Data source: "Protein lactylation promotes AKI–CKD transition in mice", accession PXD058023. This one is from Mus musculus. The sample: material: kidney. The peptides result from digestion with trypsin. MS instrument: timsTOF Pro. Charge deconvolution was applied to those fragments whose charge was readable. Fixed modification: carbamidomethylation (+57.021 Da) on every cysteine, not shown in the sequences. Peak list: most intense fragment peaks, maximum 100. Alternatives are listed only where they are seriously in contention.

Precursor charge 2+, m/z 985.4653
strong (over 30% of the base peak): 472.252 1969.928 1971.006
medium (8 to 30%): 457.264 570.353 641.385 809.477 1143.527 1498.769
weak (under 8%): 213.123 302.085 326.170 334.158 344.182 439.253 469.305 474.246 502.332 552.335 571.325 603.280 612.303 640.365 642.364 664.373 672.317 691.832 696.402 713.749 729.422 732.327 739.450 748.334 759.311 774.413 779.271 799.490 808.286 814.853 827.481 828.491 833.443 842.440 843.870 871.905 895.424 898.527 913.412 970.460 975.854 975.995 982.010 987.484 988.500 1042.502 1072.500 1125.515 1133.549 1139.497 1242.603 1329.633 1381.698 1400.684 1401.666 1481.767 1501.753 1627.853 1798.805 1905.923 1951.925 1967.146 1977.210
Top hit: unidentified